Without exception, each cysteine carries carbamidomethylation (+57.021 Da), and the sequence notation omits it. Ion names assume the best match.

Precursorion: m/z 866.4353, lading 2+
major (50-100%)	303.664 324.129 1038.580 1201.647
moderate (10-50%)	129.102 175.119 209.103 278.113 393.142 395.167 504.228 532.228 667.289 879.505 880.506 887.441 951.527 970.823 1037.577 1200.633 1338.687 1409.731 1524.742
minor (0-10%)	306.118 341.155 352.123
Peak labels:
y1: 175.119
b2: 209.103
b3-H2O: 306.118
b3: 324.129
b4: 395.167
a5: 504.228
b5: 532.228
y7: 879.505
y9: 1037.577
y10: 1200.633
Peptide: AHDAHYSAPIFVTFR [almost certain, 99%]
Calculated mass: 1730.8529 Da | Precursor mass error: +1.8 ppm | Explained intensity: 34% | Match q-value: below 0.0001 | From protein: DNA-directed RNA polymerase subunit beta (rpoB, Q8DS46) | Species: Streptococcus mutans | Precursor neutral mass: 1730.856 Da | Order not shown by the fragments: A1-H2, S7-A8, P9-F14

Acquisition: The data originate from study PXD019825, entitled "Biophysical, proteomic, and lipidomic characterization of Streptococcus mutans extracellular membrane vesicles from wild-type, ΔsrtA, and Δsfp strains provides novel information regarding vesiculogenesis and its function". The sample material stems from Streptococcus mutans serotype C. Sample details: material: cytoplasmic membrane; medium: Terleckyj defined medium; genotype: wild type. Cleaved with trypsin. Instrument for these spectra: Q Exactive HF.